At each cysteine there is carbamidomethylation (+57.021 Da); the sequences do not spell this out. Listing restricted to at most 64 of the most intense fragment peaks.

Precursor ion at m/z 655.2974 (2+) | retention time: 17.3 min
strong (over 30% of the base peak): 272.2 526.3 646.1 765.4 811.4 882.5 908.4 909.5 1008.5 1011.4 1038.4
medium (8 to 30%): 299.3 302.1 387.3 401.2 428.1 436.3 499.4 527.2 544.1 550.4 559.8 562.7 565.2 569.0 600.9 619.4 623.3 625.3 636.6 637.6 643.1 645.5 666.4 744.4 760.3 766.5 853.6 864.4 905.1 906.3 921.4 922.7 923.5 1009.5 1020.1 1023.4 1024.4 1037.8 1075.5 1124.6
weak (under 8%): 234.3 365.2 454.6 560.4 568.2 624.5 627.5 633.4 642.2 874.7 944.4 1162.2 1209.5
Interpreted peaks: y2 +PR 272.2, y3 +D 387.3, y4 +Y 550.4, y6 +CT 811.4, y7 +A 882.5, y8 +E 1011.4, y9 +I 1124.6, y9++ 562.7, b3 +NAI 299.3, b4 +E 428.1, b5 +A 499.4, b7 +CT 760.3, b8 +Y 923.5, b9 +D 1038.4, y5-H2O 633.4, y7-H2O 864.4, b6-NH3 642.2, b8-NH3 906.3, prec-H2O++ 646.1
Candidates, best first:
  NAIEACTYDPR (secure, 99%)
Modifications: only the fixed ones
Chemical formula: C54H84N16O20S
Calculated mass: 1308.5769 Da
Precursor error: +2.6 ppm
Intensity explained: 45%
Neutral mass: 1308.580 Da

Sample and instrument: Species listed for the study: Acetobacterium wieringae and Anaerotignum neopropionicum DSM 3847. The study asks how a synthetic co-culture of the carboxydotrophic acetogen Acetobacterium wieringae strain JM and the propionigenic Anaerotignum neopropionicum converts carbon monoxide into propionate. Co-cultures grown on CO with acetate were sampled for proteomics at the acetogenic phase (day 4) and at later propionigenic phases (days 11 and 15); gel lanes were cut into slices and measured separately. The protease used was trypsin. Instrument = LTQ Orbitrap; fragmentation = CID. Fragment tolerance: 0.5 m/z.